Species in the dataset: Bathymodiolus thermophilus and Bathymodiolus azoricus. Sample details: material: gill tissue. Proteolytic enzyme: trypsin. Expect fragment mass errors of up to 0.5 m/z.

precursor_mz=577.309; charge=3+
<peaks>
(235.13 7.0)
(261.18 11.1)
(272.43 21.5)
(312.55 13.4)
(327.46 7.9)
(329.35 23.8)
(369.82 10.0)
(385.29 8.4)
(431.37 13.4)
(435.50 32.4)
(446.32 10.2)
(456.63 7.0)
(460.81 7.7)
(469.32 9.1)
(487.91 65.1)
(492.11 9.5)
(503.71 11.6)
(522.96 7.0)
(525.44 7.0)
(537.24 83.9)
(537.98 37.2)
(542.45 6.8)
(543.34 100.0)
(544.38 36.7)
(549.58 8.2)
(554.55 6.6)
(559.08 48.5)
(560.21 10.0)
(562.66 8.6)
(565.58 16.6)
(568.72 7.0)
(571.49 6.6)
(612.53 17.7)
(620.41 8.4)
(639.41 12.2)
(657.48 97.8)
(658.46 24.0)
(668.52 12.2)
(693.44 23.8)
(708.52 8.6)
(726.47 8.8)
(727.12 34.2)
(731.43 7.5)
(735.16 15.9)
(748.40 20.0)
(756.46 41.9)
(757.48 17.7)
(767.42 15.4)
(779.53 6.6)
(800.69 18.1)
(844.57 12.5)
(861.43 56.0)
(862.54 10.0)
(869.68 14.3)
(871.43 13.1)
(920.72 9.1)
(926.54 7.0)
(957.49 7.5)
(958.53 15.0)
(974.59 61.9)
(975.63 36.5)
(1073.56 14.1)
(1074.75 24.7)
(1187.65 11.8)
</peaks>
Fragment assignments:
* 261.18 = b2
* 272.43 = y5^2
* 329.35 = y6^2
* 369.82 = y7-18^2
* 431.37 = b7^2
* 435.50 = y8^2
* 446.32 = y4
* 487.91 = b8^2
* 492.11 = y9^2
* 525.44 = y5-18
* 537.24 = b9^2
* 543.34 = y5
* 544.38 = y5 13C
* 571.49 = parent-18^3
* 639.41 = y6-18
* 657.48 = y6
* 658.46 = y6 13C
* 693.44 = b12^2
* 726.47 = y13-18^2
* 731.43 = b6-17
* 748.40 = b6
* 756.46 = y7
* 757.48 = y7 13C
* 861.43 = b7
* 862.54 = b7 13C
* 869.68 = y8
* 957.49 = b8-17
* 974.59 = b8
* 975.63 = b8 13C
* 1073.56 = b9
* 1187.65 = b10
Suggested sequence: IFEDENILVNPTAVR [99%]
Chemical formula: C77H124N20O25; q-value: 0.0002; Residues whose order the peaks leave open: I1-F2, E3-N6, A13-R15